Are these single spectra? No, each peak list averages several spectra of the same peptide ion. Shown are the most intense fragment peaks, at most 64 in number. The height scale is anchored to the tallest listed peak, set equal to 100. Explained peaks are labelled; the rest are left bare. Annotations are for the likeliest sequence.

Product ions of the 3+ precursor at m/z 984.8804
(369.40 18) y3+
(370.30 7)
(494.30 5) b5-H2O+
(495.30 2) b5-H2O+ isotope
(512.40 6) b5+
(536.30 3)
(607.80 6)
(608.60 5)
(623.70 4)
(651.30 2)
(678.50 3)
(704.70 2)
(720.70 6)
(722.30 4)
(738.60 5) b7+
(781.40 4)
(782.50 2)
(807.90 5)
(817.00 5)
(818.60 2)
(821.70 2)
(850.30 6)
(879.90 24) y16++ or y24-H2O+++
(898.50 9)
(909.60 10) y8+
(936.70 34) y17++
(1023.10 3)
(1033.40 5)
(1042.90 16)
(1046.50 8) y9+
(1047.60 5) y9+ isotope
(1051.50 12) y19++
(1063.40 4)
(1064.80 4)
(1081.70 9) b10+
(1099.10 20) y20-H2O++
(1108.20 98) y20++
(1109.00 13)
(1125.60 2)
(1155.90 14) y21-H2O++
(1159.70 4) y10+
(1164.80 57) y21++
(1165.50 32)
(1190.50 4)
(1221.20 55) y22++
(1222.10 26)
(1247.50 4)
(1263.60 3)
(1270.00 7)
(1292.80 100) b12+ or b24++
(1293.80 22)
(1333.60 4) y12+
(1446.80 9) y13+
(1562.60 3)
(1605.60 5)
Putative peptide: LLATLLLNQTNPVDLSSLHQQNAVPPR
Chance of being right: 0.99
Mods: none; Calculated mass: 2951.6193 Da; From protein: Guanosine-5'-triphosphate,3'-diphosphate pyrophosphatase (gppA, P25552); Residues: 396-422; Order taken from the database: L1-L5, Q9-T10, N11-D14, Q20-V24, P25-R27

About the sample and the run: The sample under study is from Escherichia coli. The method of fragmentation was CID. Fragments were measured at unit resolution, so match them within 0.5 m/z.